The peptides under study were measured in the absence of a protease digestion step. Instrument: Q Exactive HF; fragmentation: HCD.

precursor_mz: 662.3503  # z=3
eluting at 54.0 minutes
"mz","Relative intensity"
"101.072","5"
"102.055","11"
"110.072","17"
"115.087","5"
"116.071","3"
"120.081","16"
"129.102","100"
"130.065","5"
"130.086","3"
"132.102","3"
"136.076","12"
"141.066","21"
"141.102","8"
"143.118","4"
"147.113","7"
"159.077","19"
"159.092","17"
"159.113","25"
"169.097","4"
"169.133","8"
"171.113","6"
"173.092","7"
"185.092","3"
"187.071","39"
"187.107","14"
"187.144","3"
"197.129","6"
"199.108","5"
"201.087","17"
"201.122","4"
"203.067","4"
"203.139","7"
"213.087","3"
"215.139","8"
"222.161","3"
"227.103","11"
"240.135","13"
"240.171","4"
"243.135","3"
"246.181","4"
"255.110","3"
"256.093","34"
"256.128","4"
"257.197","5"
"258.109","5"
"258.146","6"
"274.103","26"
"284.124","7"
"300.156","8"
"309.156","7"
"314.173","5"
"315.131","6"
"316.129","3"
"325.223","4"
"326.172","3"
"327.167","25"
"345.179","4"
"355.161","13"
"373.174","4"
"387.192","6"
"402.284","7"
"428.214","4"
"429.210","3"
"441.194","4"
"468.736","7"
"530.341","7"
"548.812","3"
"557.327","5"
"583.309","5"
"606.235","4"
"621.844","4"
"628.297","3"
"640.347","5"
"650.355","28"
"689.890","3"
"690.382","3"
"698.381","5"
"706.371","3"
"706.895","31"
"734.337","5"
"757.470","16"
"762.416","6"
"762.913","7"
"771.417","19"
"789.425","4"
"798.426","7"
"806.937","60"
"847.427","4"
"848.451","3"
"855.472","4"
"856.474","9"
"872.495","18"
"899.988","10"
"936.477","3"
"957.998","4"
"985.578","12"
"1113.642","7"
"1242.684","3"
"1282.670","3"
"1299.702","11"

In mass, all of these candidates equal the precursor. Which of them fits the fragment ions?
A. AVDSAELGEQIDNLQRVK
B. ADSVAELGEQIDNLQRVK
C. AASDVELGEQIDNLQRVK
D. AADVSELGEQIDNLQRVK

ADSVAELGEQIDNLQRVK, option B. A count of matched b and y ions gives 18 for A, 21 for B, 15 for C and 16 for D.

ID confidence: almost certain, 99%
Ions assigned: 147.113: y1, 246.181: y2, 402.284: y3, 530.341: y4, 757.470: y6, 872.495: y7, 985.578: y8, 1113.642: y9, 557.327: y9 2+, 1242.684: y10, 621.844: y10 2+, 1299.702: y11, 650.355: y11 2+, 706.895: y12 2+, 771.417: y13 2+, 806.937: y14 2+, 856.474: y15 2+, 899.988: y16 2+, 187.071: b2, 274.103: b3, 373.174: b4, 129.102: y1-H2O, 130.086: y1-NH3, 855.472: y7-NH3, 548.812: y9-NH3 2+, 1282.670: y11-NH3, 698.381: y12-NH3 2+, 762.416: y13-H2O 2+, 798.426: y14-NH3 2+, 256.093: b3-H2O, 355.161: b4-H2O, 159.077: a2, 345.179: a4, 143.118: int(VA-CO), 159.113: int(SV-CO), 169.097: int(SV-H2O), 171.113: int(VA), 173.092: int(AE-CO), 187.107: int(SV), 201.087: int(AE), 203.067: int(DS), 215.139: int(EL-CO), 240.135: int(SVA-H2O), 243.135: int(EL), 258.109: int(EQ), 258.146: int(SVA), 300.156: int(VAE), 314.173: int(AEL), 315.131: int(GEQ), 428.214: int(LGEQ), 101.072: imm. Q, 102.055: imm. E, 762.913: y13-H2O 2+ M+1